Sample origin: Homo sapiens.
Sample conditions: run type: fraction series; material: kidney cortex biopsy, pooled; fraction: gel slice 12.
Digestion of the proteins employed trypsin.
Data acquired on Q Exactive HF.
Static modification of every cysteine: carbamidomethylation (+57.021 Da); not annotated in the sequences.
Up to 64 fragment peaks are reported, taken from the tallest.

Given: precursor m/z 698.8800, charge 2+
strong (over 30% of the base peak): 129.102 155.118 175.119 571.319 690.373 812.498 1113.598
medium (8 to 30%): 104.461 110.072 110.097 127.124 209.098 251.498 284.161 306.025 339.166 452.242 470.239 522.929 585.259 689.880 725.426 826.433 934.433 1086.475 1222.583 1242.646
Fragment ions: [(175.119, "y1 +R"), (571.319, "y5"), (812.498, "y7 +LK"), (1113.598, "y9 +WD"), (1242.646, "y10 +E"), (155.118, "b1 +(+26)-K"), (284.161, "b2 +E"), (470.239, "b3 +W"), (127.124, "a1"), (689.880, "prec-H2O++"), (690.373, "prec-NH3++")]
Top candidate: (+26)-KEWDLKPIADR - 85%; anything else - 15%
Theoretical neutral mass: 1395.7510 Da
Mass error: -4.0 ppm
Explained intensity: 63%
Backbone bonds with an ion: 6 of 10
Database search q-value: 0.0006
Protein: Delta-1-pyrroline-5-carboxylate dehydrogenase, mitochondrial (ALDH4A1, P30038)
Taxon: Homo sapiens